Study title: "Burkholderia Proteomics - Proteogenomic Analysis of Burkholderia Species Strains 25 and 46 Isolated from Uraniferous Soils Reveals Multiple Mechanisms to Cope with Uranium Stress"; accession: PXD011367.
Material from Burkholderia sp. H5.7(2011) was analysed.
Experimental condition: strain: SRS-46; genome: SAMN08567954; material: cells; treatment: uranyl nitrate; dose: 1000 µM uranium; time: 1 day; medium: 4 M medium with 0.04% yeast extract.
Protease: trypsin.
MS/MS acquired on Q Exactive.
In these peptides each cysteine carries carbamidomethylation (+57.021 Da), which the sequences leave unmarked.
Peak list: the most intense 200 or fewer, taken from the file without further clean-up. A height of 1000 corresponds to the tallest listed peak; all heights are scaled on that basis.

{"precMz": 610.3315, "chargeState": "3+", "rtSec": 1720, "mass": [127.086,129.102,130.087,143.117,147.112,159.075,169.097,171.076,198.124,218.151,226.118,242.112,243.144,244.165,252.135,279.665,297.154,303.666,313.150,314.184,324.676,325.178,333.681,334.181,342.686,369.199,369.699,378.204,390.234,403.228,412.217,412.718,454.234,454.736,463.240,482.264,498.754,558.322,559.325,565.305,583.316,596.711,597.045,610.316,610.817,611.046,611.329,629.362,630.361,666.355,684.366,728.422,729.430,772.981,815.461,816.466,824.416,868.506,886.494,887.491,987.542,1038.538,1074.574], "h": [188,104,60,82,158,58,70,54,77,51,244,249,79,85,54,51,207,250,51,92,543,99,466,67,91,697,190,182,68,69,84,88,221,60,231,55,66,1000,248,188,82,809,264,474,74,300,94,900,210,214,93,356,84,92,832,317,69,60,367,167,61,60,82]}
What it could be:
  [Carbamyl]-KAAPATTASTASVAPASGVK - 70%
  K[Carbamyl]AAPATTASTASVAPASGVK - 20%
Positional isomers that this scan does not fully resolve.
Neutral mass: 1827.973 Da
Peaks accounted for (best match):
- y(1)-H2O, 129.102
- y(1)-NH3, 130.087
- y(1), 147.112
- int(AS), 159.075
- int(AP), 169.097
- b(2)-NH3, 226.118
- b(2), 243.144
- y(6)++, 279.665
- b(3)-NH3, 297.154
- int(PASG), 313.150
- b(3), 314.184
- b(7)-H2O++, 333.681
- b(7)-H2O++ 13C, 334.181
- b(7)++, 342.686
- b(8)-H2O++, 369.199
- b(8)-H2O++ 13C, 369.699
- b(8)++, 378.204
- y(4), 390.234
- int(PASGV), 412.217
- b(9)-H2O++, 412.718
- b(10)-H2O++, 463.240
- b(5), 482.264
- b(11)-H2O++, 498.754
- y(6), 558.322
- y(6) 13C, 559.325
- b(6)-H2O, 565.305
- b(6), 583.316
- y(7), 629.362
- y(7) 13C, 630.361
- b(7)-H2O, 666.355
- b(7), 684.366
- y(8), 728.422
- y(8) 13C, 729.430
- y(9), 815.461
- y(9) 13C, 816.466
- b(9)-H2O, 824.416
- y(10), 886.494
- y(10) 13C, 887.491
- y(11), 987.542
- y(12), 1074.574